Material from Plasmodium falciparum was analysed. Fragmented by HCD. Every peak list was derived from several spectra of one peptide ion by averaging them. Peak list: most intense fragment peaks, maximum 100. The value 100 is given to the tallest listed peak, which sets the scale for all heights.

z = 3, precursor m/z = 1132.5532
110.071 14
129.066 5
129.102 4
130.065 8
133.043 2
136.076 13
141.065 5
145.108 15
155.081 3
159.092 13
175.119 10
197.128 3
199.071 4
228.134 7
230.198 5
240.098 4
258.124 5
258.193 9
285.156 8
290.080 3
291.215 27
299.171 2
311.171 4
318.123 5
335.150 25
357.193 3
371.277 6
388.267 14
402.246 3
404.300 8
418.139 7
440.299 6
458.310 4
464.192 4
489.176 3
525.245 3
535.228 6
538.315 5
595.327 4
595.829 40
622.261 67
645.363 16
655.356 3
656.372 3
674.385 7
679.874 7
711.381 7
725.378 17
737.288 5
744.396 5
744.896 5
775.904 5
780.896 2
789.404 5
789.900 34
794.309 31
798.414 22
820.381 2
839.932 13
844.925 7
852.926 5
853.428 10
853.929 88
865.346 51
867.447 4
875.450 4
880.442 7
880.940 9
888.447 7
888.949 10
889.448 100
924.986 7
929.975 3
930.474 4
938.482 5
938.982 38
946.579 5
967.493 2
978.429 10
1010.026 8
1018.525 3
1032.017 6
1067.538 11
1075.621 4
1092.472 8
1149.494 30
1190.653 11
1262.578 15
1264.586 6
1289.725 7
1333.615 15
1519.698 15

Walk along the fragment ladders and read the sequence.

A neutral mass of 3394.638 Da follows from the precursor at m/z 1132.5532 with charge 3+.

y ions in order from the C-terminus, measured from water plus a proton (19.018):
y1 175.119: +156.101 = R
y 335.150: +160.031 = a gap that fits C + G (order open)
y 464.192: +129.042 = E
y 535.228: +71.036 = A
y 622.261: +87.033 = S
y 737.288: +115.027 = D
y 794.309: +57.021 = G
y 865.346: +71.037 = A
y 978.429: +113.083 = L/I
y 1092.472: +114.043 = N
y 1149.494: +57.022 = G
y 1262.578: +113.084 = L/I
y 1333.615: +71.037 = A
y 1519.698: +186.083 = W
Whole peptide (MH+) minus the last y ion: 1875.95 = a gap that this step does not resolve

Reading from the N-terminal end, the b series starts at a proton (1.007):
b1 258.193: +257.186 = L/I with the terminal +144.10
b2 371.277: +113.084 = L/I
b3 458.310: +87.033 = S
b5 674.385: +216.075 = a gap that fits C + L/I, or D + T, or E + S (order open)
b6 946.579: +272.194 = K(+144.10)
b7 1075.621: +129.042 = E
b8 1190.653: +115.032 = D
b9 1289.725: +99.072 = V

Between the cleavages of b 1289.725 and y 1519.698, by the precursor mass: 587.23 = a gap that this step does not resolve

These steps get as far as [+144.1021]-LLS[gap 216.075]K[+144.1021]EDV[gap 587.23]WALGNLAGDSAE[gap 160.031]R, leaving the gaps open. L stands for leucine or isoleucine, which have the same mass.

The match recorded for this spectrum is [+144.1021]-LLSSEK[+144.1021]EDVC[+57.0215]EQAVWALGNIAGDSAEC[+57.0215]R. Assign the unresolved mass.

216.075: SE, 216.075 by calculation
587.23: C[+57.0215]EQAV, 587.237 by calculation
160.031: C[+57.0215], 160.031 by calculation
Calculated mass 3394.638 Da; observed 3394.638 Da.

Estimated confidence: very high, 99%
Ion assignments: 175.119 -> y1; 335.150 -> y2; 464.192 -> y3; 535.228 -> y4; 622.261 -> y5; 737.288 -> y6; 794.309 -> y7; 865.346 -> y8; 978.429 -> y9; 1092.472 -> y10; 1149.494 -> y11; 1262.578 -> y12; 1333.615 -> y13; 1519.698 -> y14; 258.193 -> b1; 371.277 -> b2; 458.310 -> b3; 674.385 -> b5; 946.579 -> b6; 1075.621 -> b7; 538.315 -> b7++; 1190.653 -> b8; 595.829 -> b8++; 1289.725 -> b9; 645.363 -> b9++; 725.378 -> b10++; 789.900 -> b11++; 853.929 -> b12++; 889.448 -> b13++; 938.982 -> b14++; 1032.017 -> b15++; 1067.538 -> b16++; 318.123 -> y2-NH3; 440.299 -> b3-H2O; 656.372 -> b5-H2O; 780.896 -> b11-H2O++; 844.925 -> b12-H2O++; 880.442 -> b13-H2O++; 880.940 -> b13-NH3++; 929.975 -> b14-H2O++; 930.474 -> b14-NH3++; 230.198 -> a1; 129.066 -> internal-AG; 228.134 -> internal-NI; 258.124 -> internal-WA; 285.156 -> internal-LGN; 290.080 -> internal-C[+57.0215]E; 299.171 -> internal-QAV; 357.193 -> internal-AVW; 402.246 -> internal-EK[+144.1021]; 418.139 -> internal-C[+57.0215]EQ; 489.176 -> internal-C[+57.0215]EQA; 133.043 -> Imm-C(cam); 159.092 -> Imm-W; 145.108 -> cleaved tag